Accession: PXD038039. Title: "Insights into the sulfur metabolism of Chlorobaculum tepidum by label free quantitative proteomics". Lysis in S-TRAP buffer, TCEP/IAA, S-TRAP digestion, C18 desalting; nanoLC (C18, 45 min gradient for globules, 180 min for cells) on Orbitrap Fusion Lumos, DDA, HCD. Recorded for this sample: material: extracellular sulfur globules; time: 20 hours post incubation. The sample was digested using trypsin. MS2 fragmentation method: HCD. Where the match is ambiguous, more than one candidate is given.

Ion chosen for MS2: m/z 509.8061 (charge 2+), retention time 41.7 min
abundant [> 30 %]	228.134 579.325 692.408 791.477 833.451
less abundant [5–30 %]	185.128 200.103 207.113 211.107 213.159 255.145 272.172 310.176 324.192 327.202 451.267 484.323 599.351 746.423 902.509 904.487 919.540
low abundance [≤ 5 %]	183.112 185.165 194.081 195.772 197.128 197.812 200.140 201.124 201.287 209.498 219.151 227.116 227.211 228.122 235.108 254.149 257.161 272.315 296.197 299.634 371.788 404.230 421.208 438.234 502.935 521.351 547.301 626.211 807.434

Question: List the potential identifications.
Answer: VQVLASFVR
Match confidence: 99%

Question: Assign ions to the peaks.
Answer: 185.128 is internal LA; 185.165 is internal VL-CO; 200.140 is a2+; 207.113 is internal SF-CO; 211.107 is b2-NH3+; 213.159 is internal VL; 228.134 is b2+; 235.108 is internal SF; 257.161 is y2-NH3+; 310.176 is b3-NH3+; 327.202 is b3+; 404.230 is y3-NH3+; 451.267 is y8-H2O++; 579.325 is y5+; 692.408 is y6+; 791.477 is y7+; 902.509 is y8-NH3+; 919.540 is y8+